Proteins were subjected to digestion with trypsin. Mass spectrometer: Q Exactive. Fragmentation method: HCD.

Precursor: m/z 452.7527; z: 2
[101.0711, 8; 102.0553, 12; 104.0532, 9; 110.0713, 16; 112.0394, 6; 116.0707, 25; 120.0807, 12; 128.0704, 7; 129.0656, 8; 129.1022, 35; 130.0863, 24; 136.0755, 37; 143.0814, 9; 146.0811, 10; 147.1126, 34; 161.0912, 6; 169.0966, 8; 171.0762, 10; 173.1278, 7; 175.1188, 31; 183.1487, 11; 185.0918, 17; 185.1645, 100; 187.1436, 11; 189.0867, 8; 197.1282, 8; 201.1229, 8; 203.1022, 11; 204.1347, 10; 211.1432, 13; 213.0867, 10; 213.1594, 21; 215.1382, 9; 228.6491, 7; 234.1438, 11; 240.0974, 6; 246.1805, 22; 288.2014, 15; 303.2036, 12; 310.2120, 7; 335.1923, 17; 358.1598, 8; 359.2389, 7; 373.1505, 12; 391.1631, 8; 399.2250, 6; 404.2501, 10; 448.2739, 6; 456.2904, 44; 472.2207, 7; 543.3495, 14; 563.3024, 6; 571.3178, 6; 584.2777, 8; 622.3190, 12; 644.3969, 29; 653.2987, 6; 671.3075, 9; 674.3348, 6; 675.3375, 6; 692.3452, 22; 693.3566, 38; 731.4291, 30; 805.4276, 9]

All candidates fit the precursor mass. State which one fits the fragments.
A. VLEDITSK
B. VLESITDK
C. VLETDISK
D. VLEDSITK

Answer: A
The b and y ion matches total 8 for A, 5 for B, 6 for C and 6 for D.

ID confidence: 99%
Peak assignments: immonium E (102.0553) | y(1)-H2O (129.1022) | y(1)-NH3 (130.0863) | y(1) (147.1126) | a(2) (185.1645) | b(2) (213.1594) | y(2) (234.1438) | y(3) (335.1923) | internal LED (358.1598) | y(4) (448.2739) | y(5) (563.3024) | y(6)-H2O (674.3348) | y(6) (692.3452) | y(7) (805.4276)